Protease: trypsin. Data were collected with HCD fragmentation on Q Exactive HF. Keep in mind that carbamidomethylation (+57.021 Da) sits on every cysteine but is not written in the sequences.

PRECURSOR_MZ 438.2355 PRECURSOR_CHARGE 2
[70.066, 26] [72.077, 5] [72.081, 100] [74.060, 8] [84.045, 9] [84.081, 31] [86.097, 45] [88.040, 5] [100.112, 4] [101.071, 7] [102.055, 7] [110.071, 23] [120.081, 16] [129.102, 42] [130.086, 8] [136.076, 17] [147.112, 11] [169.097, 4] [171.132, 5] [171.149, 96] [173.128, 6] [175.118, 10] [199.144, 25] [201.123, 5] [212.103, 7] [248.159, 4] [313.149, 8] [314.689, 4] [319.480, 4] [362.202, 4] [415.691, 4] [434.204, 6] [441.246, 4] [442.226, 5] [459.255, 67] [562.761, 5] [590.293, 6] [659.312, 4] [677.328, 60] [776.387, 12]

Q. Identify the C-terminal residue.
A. Lysine, K.

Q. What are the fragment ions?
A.
ion	m/z
imm. V	72.081
a2	171.149
y4	459.255
y6	677.328
y1-H2O	129.102
imm. K-NH3	84.081
imm. P	70.066
b2	199.144
y7	776.387
y1	147.112
int PNT	313.149
imm. T	74.060
y1-NH3	130.086
int PN	212.103
y5	590.293
y4-NH3	442.226
y4-H2O	441.246
y6-H2O	659.312
y2	248.159
y3	362.202

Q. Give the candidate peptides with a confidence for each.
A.
1. VVSMPNTK, probability 99%